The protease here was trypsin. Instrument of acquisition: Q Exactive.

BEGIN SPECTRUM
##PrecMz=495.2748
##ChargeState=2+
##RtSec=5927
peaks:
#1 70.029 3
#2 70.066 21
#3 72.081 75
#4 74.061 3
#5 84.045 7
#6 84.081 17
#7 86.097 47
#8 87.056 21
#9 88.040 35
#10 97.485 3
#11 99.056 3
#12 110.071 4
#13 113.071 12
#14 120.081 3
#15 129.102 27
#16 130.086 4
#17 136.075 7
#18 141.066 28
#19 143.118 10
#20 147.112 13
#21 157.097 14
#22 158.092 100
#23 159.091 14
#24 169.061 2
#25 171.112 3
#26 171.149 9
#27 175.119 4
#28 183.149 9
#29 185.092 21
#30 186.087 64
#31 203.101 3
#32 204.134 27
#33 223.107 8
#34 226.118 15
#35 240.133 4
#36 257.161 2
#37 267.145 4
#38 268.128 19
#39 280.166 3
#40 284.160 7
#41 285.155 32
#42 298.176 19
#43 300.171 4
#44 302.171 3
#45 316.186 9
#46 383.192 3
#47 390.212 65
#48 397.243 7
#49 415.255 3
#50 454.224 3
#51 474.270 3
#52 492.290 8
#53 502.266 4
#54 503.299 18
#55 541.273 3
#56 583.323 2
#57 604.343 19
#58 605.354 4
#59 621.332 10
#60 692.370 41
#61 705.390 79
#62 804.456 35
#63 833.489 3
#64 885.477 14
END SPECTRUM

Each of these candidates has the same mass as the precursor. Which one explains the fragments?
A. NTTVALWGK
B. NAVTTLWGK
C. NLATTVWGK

Candidate B.

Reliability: firm
What each peak is: imm(V) 72.081; imm(T) 74.061; imm(K-NH3) 84.081; imm(L/I) 86.097; a1+ 87.056; y1-H2O+ 129.102; y1-NH3+ 130.086; int AV-CO 143.118; y1+ 147.112; a2+ 158.092; imm(W) 159.091; b2-NH3+ 169.061; int AV 171.112; int TT-H2O 185.092; b2+ 186.087; int TT 203.101; y2+ 204.134; a3+ 257.161; b3-H2O+ 267.145; b3-NH3+ 268.128; int VTT-H2O 284.160; b3+ 285.155; int TTL-H2O 298.176; int LW 300.171; int VTT 302.171; int TTL 316.186; y3+ 390.212; int VTTL 415.255; int TTLW 502.266; y4+ 503.299; y5+ 604.343; y6+ 705.390; y7+ 804.456